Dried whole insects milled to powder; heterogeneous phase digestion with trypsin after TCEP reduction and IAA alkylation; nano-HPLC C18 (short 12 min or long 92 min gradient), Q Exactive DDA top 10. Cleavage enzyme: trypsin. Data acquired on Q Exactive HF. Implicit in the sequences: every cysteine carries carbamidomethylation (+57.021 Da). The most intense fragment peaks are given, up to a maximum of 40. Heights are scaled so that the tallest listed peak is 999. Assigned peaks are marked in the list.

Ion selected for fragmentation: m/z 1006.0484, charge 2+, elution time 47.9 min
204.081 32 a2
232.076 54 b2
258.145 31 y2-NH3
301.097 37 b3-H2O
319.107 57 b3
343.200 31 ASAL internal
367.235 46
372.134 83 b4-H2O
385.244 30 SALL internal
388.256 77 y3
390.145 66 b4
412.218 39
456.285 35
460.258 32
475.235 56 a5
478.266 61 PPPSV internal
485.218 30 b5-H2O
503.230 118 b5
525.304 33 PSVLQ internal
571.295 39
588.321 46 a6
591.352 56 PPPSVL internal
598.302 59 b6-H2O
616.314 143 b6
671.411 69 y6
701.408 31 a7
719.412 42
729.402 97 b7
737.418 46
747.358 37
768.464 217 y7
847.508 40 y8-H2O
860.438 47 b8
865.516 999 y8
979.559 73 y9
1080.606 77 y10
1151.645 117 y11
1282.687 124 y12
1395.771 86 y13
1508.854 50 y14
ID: CASALLLMATNPPPSVLQK
Est. probability: 99%
Mods: only the fixed ones | Intensity explained: 91% | Bonds covered: 13 of 18 | Protein match: Vitellogenin A (VgA, A0A1L5LBJ0)